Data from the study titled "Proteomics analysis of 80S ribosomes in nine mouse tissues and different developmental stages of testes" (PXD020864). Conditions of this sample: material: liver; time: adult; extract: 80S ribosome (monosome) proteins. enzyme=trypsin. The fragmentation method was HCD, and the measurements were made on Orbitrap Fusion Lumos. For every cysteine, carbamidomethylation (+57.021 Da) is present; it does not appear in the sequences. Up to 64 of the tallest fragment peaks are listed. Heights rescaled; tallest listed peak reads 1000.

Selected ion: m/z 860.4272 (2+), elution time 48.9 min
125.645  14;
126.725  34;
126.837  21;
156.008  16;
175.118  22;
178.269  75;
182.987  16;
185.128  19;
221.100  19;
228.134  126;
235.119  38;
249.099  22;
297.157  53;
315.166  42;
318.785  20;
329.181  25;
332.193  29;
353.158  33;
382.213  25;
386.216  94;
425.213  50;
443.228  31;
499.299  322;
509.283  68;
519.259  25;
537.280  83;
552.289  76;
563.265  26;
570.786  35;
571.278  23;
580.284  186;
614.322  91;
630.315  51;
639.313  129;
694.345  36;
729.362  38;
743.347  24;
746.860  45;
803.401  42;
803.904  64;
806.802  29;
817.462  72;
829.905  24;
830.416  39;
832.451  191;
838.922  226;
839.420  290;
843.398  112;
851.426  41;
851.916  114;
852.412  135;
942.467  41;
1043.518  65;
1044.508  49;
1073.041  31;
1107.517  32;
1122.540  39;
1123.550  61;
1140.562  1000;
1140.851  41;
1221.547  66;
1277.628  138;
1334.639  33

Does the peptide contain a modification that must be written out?
Yes. Present: carbamylation on the N-terminus.

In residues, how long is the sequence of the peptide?
Length: 15 residues.

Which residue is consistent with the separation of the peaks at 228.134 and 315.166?
It works out to 87.032, which fits serine (S) (residue mass 87.032).

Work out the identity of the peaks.
175.118 [y(1)] | 386.216 [y(3)] | 499.299 [y(4)] | 614.322 [y(5)] | 729.362 [y(6)] | 843.398 [y(7)] | 942.467 [y(8)] | 1043.518 [y(9)] | 1140.562 [y(10)] | 570.786 [y(10)++] | 1277.628 [y(11)] | 639.313 [y(11)++] | 746.860 [y(13)++] | 803.401 [y(14)++] | 228.134 [b(2)] | 315.166 [b(3)] | 443.228 [b(4)] | 580.284 [b(5)] | 1221.547 [b(11)] | 1334.639 [b(12)] | 1122.540 [y(10)-H2O] | 1123.550 [y(10)-NH3] | 630.315 [y(11)-H2O++] | 694.345 [y(12)-H2O++] | 297.157 [b(3)-H2O] | 425.213 [b(4)-H2O] | 563.265 [b(5)-NH3] | 552.289 [a(5)] | 851.426 [precursor-H2O++] | 851.916 [precursor-NH3++] | 235.119 [int. HP] | 329.181 [int. LSQ] | 353.158 [int. SQH] | 803.904 [y(14)++ 13C] | 852.412 [precursor-NH3++ 13C]

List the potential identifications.
  [+43.0058]-ALSQHPTVNDDLPNR (85%)
  another sequence or form (15%)

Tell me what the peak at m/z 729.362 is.
It is y(6) at m/z 729.362: the last 6 residues (DDLPNR), charge 1+.

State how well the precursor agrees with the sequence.
Against the calculated m/z of 860.4241, the error is +3.6 ppm.